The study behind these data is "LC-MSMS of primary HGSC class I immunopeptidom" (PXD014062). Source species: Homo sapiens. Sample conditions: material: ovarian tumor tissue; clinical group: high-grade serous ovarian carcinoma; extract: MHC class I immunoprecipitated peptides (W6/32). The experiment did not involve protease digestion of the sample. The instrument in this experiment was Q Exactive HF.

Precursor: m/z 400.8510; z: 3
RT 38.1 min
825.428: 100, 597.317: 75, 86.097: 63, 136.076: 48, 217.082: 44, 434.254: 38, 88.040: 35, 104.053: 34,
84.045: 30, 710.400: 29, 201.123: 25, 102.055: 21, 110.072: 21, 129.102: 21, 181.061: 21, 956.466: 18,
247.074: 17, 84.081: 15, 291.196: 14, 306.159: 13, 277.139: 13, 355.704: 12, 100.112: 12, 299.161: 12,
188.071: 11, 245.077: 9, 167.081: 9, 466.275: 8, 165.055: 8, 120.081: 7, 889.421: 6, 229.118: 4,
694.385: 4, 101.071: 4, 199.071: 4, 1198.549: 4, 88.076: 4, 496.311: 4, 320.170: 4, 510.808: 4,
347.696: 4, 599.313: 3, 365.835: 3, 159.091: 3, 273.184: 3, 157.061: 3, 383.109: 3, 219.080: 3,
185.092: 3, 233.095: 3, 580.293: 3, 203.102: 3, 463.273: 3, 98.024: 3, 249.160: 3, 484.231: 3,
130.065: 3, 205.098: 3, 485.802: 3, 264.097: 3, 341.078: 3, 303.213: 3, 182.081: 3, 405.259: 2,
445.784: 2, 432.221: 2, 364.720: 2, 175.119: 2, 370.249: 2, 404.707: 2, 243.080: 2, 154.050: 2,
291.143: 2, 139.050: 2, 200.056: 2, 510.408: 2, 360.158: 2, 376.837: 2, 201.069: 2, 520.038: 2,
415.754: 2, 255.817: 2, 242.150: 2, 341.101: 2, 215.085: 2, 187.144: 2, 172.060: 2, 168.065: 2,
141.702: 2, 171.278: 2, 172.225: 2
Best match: DEMDLYKRM
Estimated confidence: 99%
Modified residues: none | Formula: C50H81N13O17S2 | Theoretical neutral mass: 1199.5315 Da | Explained intensity: 69% | From protein: Rab11 family-interacting protein 4 (RAB11FIP4, Q86YS3) | Protein positions: 470-478 | Organism: Homo sapiens | Observed mass: 1199.531 Da | Order not fixed by the main ion series: D1-E2, R8-M9
Peak assignments:
84.05,imm(E-18)
84.08,imm(K-17)
86.10,imm(L/I)
88.04,a1
102.06,imm(E)
104.05,imm(M)
136.08,imm(Y)
201.12,int. DL-28
217.08,a2
219.08,int. MD-28
229.12,int. DL
245.08,b2
247.07,int. MD
299.16,y4^2
306.16,y2
355.70,y5^2
360.16,int. MDL
404.71,y6-17^2
434.25,y3
580.29,y4-17
597.32,y4
710.40,y5
825.43,y6
956.47,y7